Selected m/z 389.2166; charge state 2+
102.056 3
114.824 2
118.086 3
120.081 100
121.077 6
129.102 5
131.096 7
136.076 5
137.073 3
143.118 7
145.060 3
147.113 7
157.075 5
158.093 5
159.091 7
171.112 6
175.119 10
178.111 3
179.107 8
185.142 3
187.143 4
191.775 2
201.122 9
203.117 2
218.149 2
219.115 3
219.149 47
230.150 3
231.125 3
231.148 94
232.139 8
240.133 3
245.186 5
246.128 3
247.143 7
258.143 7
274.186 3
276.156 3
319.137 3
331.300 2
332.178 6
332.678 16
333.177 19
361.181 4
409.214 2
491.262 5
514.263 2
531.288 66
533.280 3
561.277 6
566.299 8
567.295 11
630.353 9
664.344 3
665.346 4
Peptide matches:
1) FVGLEGR (prob. 90%)
Modifications: none
Formula: C35H56N10O10
Calculated monoisotopic mass: 776.4181 Da
Precursor error: +0.7 ppm
Explained intensity: 47%
Measured neutral mass: 776.419 Da
Order not shown by the fragments: G3-L4
Ion assignments:
102.056 3 imm E
114.824 2 none
118.086 3 none
120.081 100 imm F
121.077 6 none
129.102 5 none
131.096 7 none
136.076 5 none
137.073 3 none
143.118 7 int(GL-CO)
145.060 3 none
147.113 7 none
157.075 5 none
158.093 5 y1-NH3
159.091 7 none
171.112 6 int(GL)
175.119 10 y1
178.111 3 none
179.107 8 none
185.142 3 none
187.143 4 none
191.775 2 none
201.122 9 none
203.117 2 none
218.149 2 none
219.115 3 none
219.149 47 a2
230.150 3 none
231.125 3 none
231.148 94 none
232.139 8 y2
240.133 3 none
245.186 5 none
246.128 3 none
247.143 7 b2
258.143 7 none
274.186 3 none
276.156 3 none
319.137 3 none
331.300 2 none
332.178 6 none
332.678 16 none
333.177 19 none
361.181 4 y3
409.214 2 none
491.262 5 none
514.263 2 y5-NH3
531.288 66 y5
533.280 3 none
561.277 6 none
566.299 8 none
567.295 11 none
630.353 9 y6
664.344 3 none
665.346 4 none

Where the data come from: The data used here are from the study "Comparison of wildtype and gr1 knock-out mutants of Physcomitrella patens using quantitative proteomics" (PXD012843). The sample was obtained from Physcomitrium patens. The sample: material: protonema; treatment: high light; time: 1 h; mixed genotypes: wild type background (plastid roGFP2 sensor line) and gr1 knockout. Proteins were cut into peptides with trypsin. Mass spectrometer: Q Exactive. Fragmentation method: HCD.